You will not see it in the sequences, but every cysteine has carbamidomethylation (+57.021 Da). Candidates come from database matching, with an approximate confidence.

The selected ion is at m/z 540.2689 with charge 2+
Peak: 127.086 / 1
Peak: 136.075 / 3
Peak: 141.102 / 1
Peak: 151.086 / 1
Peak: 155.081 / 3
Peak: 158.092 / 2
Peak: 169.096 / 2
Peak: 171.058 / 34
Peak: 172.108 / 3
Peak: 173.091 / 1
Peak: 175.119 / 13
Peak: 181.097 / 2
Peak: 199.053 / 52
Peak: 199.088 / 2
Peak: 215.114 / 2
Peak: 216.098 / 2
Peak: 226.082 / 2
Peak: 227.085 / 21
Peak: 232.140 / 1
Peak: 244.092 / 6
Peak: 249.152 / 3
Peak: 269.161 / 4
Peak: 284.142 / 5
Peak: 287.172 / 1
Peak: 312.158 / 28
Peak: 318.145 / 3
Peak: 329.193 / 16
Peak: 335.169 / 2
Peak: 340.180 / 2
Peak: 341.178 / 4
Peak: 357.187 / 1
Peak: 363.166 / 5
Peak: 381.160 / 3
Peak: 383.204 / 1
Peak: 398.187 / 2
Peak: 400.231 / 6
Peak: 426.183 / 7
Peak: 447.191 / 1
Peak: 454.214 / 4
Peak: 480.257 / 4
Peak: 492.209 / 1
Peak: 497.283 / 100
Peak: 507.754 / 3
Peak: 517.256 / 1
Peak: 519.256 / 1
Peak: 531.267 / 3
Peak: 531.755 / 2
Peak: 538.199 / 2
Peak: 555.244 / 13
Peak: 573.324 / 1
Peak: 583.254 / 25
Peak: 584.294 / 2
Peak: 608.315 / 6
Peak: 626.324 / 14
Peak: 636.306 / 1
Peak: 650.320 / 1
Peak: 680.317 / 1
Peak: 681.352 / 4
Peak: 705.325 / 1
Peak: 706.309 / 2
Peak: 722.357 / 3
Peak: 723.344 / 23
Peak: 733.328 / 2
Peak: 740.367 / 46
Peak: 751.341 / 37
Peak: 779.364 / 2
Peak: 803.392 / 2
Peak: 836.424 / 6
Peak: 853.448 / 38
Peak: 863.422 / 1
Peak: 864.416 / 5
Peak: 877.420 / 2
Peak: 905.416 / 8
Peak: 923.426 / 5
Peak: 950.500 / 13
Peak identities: nothing assigned
Matches: no reliable match
Neutral mass: 1078.523 Da

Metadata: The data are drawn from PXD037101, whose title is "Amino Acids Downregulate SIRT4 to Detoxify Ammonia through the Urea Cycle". Origin (species): Mus musculus. Enzymatic digestion was performed using trypsin. Instrument: Orbitrap Fusion Lumos, HCD.